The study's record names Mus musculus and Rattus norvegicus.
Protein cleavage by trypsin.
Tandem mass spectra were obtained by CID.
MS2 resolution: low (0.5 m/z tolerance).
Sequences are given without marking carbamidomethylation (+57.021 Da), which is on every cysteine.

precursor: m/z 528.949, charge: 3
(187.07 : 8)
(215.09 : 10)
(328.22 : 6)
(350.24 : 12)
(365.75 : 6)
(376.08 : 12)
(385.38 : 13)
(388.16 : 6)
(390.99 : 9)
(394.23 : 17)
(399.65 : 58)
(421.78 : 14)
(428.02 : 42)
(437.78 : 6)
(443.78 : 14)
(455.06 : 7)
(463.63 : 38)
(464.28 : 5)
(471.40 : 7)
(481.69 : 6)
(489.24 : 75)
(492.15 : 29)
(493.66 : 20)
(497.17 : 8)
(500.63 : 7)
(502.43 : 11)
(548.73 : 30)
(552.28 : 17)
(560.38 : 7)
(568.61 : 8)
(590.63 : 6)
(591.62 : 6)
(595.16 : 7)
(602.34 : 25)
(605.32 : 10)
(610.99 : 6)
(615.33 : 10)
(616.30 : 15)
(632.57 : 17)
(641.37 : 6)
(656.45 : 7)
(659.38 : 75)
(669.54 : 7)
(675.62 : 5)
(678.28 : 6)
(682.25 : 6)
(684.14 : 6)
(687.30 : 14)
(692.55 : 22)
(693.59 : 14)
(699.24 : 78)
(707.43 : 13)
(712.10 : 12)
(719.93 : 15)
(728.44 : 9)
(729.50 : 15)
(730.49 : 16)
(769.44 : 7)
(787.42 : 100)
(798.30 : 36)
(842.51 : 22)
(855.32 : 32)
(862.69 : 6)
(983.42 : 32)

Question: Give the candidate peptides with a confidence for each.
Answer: PNPENFVGAGIIQTK (prob. 99%)

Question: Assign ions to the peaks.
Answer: 787.42 -> y(8)+, 699.24 -> b(6)+, 659.38 -> y(6)+, 489.24 -> y(4)+, 399.65 -> b(7)++, 428.02 -> b(8)++, 463.63 -> b(9)++, 798.30 -> b(7)+, 855.32 -> b(8)+, 983.42 -> b(10)+, 548.73 -> b(11)++, 492.15 -> b(10)++, 602.34 -> y(5)+, 394.23 -> y(8)++, 552.28 -> b(5)+, 730.49 -> y(7)+, 719.93 -> b(14)++, 443.78 -> y(9)++, 687.30 -> y(13)++, 385.38 -> y(8)-H2O++, 376.08 -> y(3)+, 350.24 -> b(6)++, 605.32 -> b(12)++, 669.54 -> b(13)++, 769.44 -> y(8)-H2O+, 682.25 -> b(6)-NH3+, 641.37 -> y(6)-H2O+, 365.75 -> y(7)++

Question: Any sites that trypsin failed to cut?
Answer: None.

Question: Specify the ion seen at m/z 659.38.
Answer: m/z 659.38, ion y(6)+, the last 6 residues (GIIQTK), charge 1+.

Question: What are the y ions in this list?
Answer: y3, y4, y5, y6, y7, y8, y9 and y13.

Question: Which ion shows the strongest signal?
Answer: Assignment for m/z 787.42: y(8)+, i.e. the last 8 residues (GAGIIQTK), charge 1+.